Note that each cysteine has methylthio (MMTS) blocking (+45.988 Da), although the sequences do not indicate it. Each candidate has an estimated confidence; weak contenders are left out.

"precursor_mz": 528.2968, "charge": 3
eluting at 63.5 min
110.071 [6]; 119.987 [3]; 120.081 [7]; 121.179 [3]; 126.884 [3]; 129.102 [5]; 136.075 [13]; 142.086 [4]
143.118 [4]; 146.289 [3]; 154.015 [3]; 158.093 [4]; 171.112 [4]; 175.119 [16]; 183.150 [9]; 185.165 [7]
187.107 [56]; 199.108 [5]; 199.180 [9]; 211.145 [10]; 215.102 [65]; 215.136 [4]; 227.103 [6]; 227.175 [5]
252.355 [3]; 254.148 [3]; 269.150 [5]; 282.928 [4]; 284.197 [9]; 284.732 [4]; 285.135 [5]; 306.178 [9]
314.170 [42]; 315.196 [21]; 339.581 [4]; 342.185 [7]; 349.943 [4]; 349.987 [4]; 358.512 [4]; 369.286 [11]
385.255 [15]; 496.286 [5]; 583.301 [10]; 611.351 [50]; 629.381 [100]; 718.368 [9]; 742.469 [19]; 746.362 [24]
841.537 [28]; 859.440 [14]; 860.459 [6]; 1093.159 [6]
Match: HFLGGAYIIPEPIR
ID confidence: very strong
Molecular formula: C76H115N19O18
Calculated mass: 1581.8667 Da
Precursor error: +1.2 ppm
Share of listed intensity explained: 27%
Cleavages seen: 7 of 13
Protein: Uncharacterized protein LOC103511713 (LOC103511713, A0A3Q0IYB8)
Position in protein: 432-445
Annotation:
H immonium: 110.071
F immonium: 120.081
Y immonium: 136.075
y1-NH3: 158.093
y1: 175.119
b2: 285.135
y5(2+): 306.178
y3: 385.255
y4-H2O: 496.286
b6: 583.301
y5: 611.351
a7: 718.368
b7: 746.362
b8: 859.440

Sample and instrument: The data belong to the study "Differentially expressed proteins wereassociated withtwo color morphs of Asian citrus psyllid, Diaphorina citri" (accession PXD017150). Sample species: Diaphorina citri. Digestion: trypsin. Data were collected on Q Exactive.